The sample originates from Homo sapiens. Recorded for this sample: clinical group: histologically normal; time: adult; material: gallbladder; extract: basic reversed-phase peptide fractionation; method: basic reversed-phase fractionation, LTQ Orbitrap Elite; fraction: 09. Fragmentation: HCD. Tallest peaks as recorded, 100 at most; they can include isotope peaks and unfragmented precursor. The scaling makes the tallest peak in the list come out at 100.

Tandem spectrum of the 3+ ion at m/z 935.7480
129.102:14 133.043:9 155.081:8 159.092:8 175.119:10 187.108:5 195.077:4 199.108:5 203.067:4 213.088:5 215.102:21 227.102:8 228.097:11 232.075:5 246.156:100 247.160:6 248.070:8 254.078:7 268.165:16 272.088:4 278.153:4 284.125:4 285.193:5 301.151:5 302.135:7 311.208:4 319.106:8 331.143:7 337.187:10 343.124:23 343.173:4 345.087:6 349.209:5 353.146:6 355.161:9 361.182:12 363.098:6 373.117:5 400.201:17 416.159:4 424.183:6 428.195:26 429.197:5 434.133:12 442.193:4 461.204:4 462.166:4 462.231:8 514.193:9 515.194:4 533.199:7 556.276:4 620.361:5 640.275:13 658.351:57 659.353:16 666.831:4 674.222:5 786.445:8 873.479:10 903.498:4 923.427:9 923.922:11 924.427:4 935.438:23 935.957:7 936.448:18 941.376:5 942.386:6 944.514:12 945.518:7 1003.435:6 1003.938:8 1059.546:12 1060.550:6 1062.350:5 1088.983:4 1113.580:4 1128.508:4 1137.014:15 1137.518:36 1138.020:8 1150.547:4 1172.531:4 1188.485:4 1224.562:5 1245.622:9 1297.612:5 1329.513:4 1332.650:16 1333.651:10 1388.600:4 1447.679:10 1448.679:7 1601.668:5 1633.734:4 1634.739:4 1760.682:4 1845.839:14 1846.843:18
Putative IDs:
1. VDSC(+57.02)APGLC(+57.02)PDWDSWDASKPVTN(+0.98)AR | firm
PTMs: carbamidomethylation on C4, carbamidomethylation on C9 and deamidation on N23 | Chemical formula: C119H177N33O42S2 | Theoretical neutral mass: 2804.2170 Da | Precursor error: +1.8 ppm | Source protein: Filamin-A (FLNA, P21333) | Organism: Homo sapiens | Precursor neutral mass: 2804.222 Da | Order not shown by the fragments: V1-D2, P6-L8, P10-W12, P20-V21
Annotation: 175.119: y1, 246.156: y2, 361.182: y3, 462.231: y4, 658.351: y6, 786.445: y7, 873.479: y8, 944.514: y9, 1059.546: y10, 1245.622: y11, 1332.650: y12, 666.831: y12^2, 1447.679: y13, 1845.839: y16, 923.427: y16^2, 1003.435: y17^2, 1137.014: y20^2, 1172.531: y21^2, 215.102: b2, 302.135: b3, 462.166: b4, 533.199: b5, 343.173: y3-H2O, 284.125: b3-H2O, 942.386: b9-H2O, 187.108: a2, 155.081: internal PG, 203.067: internal DS, 213.088: internal PD, 232.075: internal C(+57.02)A, 248.070: internal SC(+57.02), 268.165: internal PGL, 319.106: internal SC(+57.02)A, 331.143: internal GLC(+57.02), 345.087: internal DSC(+57.02)-H2O, 363.098: internal DSC(+57.02), 373.117: internal C(+57.02)PD, 416.159: internal SC(+57.02)AP, 428.195: internal PGLC(+57.02), 434.133: internal DSC(+57.02)A, 514.193: internal PDWD, 640.275: internal PGLC(+57.02)PD, 133.043: Imm-C(cam), 159.092: Imm-W, 247.160: y2+i, 429.197: internal PGLC(+57.02)+i, 515.194: internal PDWD+i, 659.353: y6+i, 923.922: y16^2+i, 924.427: y16^2+2i, 945.518: y9+i, 1003.938: y17^2+i, 1060.550: y10+i, 1137.518: y20^2+i, 1138.020: y20^2+2i, 1333.651: y12+i, 1448.679: y13+i, 1846.843: y16+i